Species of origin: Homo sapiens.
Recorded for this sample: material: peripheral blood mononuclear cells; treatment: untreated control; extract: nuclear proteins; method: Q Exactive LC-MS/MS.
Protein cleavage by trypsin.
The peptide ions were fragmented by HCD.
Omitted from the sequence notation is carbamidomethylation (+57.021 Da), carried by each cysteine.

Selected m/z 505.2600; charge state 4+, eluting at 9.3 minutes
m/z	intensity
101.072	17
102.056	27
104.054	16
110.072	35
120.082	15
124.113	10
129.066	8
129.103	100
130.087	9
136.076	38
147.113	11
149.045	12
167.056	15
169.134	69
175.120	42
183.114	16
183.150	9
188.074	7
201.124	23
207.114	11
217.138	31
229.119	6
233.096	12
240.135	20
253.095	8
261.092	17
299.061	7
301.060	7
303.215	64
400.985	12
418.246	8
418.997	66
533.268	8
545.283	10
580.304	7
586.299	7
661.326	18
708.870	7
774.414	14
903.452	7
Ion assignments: {"y1 +R": 175.120, "y2 +K": 303.215, "y3 +D": 418.246, "y4 +D": 533.268, "y5 +Q": 661.326, "y6 +L": 774.414, "y7 +E": 903.452, "y9(2+) +KQ": 580.304, "y11(2+) +KE": 708.870, "a2": 217.138, "imm. Q": 101.072, "imm. E": 102.056, "imm. M": 104.054}
Best match: LMEVEKEKQELQDDKR [0.99]
Share of listed intensity explained: 32% | Bonds covered: 9 of 15 | Protein match: Nucleoprotein TPR (TPR, P12270) | Precursor neutral mass: 2017.011 Da | Residues whose order the peaks leave open: L1-E5, K6-E7, K8-Q9